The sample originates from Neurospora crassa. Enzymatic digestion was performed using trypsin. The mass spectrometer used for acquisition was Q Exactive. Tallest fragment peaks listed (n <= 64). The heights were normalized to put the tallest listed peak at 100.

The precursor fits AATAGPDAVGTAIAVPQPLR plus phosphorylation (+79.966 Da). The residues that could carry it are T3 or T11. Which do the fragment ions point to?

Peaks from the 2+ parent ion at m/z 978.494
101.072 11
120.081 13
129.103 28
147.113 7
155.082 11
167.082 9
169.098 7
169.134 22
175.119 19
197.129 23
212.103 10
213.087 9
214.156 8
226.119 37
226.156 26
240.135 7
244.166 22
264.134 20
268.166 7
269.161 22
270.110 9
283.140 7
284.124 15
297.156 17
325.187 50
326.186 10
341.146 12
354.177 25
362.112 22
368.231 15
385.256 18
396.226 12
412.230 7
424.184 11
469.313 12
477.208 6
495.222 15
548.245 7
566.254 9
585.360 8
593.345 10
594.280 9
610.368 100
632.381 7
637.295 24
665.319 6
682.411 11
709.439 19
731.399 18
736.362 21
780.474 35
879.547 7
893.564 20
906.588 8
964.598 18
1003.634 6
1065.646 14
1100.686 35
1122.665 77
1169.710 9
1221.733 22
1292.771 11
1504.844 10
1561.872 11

T3 is the modified position, so the peptide reads AAT(+79.97)AGPDAVGTAIAVPQPLR. A modification at T3 accounts for y10 at 1065.646, y11 at 1122.665 and y12 at 1221.733, whereas one at T11 does not.

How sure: 0.90
Assigned peaks:
101.07  Imm-Q
155.08  int. GP
169.13  int. VP-CO
175.12  y1
197.13  int. VP
213.09  int. PD
226.12  b3-H3PO4
268.17  int. AVP
270.11  int. GPD
284.12  int. PDA
297.16  b4-H3PO4
325.19  int. VPQ
341.15  int. AGPD
354.18  b5-H3PO4
368.23  y3-NH3
385.26  y3
396.23  int. AVPQ
566.25  b7-H3PO4
593.35  y5-NH3
610.37  y5
637.30  b8-H3PO4
709.44  y6
736.36  b9-H3PO4
780.47  y7
893.56  y8
964.60  y9
1065.65  y10
1122.67  y11
1221.73  y12
1292.77  y13
1504.84  y15
1561.87  y16